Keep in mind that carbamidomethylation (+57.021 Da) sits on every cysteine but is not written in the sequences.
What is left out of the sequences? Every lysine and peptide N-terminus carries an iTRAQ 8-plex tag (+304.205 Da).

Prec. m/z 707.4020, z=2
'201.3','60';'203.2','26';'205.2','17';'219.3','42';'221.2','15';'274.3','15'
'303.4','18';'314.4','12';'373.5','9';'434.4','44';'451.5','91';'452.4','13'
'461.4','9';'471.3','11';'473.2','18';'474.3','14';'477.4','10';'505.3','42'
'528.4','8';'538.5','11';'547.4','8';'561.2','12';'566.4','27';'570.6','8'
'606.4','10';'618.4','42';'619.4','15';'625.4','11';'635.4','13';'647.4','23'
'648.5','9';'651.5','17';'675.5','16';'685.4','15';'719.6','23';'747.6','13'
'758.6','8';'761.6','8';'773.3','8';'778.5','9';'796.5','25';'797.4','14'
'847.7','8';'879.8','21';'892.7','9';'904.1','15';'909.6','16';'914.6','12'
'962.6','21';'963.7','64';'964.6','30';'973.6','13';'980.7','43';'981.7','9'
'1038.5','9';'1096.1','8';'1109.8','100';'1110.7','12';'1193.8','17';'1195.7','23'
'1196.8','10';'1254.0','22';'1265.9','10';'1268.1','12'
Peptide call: EALTEDK, 0.99
Calculated mass: 1412.7972 Da
Error: -5.5 ppm
Backbone bonds with an ion: 6 of 6
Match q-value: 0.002
From protein: Ubiquitin-like modifier-activating enzyme 1 (Uba1, Q5U300)
Location: 437-443
Identified fragments: {"451.5": "y1+", "566.4": "y2+", "796.5": "y4+", "909.6": "y5+", "980.7": "y6+", "434.4": "b1+", "505.3": "b2+", "618.4": "b3+", "719.6": "b4+", "963.7": "b6+", "962.6": "y6-H2O+", "477.4": "a2+", "452.4": "y1+ isotope", "619.4": "b3+ isotope", "797.4": "y4+ isotope", "964.6": "b6+ isotope", "981.7": "y6+ isotope"}

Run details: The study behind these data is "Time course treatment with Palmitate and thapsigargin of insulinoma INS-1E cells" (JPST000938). The sample under study is from Rattus rattus. The sample: material: INS-1E insulinoma cells; strain: INS-1E. enzyme=trypsin. The peptide ions were fragmented by CID; the mass spectrometer was LTQ Orbitrap Velos. MS2 resolution: low (0.5 m/z tolerance).